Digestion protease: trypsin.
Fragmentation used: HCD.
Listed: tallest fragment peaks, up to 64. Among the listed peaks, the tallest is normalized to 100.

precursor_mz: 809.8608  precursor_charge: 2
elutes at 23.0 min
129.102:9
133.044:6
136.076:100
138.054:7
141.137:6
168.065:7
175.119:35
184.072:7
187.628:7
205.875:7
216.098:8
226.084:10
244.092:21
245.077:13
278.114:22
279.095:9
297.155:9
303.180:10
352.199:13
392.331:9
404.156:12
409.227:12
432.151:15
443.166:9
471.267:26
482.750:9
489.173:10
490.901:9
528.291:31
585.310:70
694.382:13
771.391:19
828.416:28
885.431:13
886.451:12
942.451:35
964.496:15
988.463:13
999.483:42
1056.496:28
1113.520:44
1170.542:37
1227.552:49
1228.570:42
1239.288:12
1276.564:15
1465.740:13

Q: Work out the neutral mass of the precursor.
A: 1617.707 Da, obtained as 2 × (m/z − 1.00728).

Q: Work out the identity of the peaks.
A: 136.08 (immonium Y), 175.12 (y1), 278.11 (b3), 297.16 (internal PAQ), 303.18 (y2), 432.15 (b5-NH3), 471.27 (y4), 489.17 (b6-NH3), 528.29 (y5), 585.31 (y6), 771.39 (y7), 828.42 (y8), 885.43 (y9), 942.45 (y10), 999.48 (y11), 1056.50 (y12), 1113.52 (y13), 1170.54 (y14), 1227.55 (y15)

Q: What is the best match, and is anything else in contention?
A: GGYNGGGGGGGGWGGPAQR - very strong

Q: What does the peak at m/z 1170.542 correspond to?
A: m/z: 1170.542 | Ion: y14 | Description: the last 14 residues (GGGGGGGWGGPAQR), charge 1+

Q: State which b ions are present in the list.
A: b3.

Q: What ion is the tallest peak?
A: The ion immonium Y gives the peak at m/z 136.076; it corresponds to the immonium ion of tyrosine.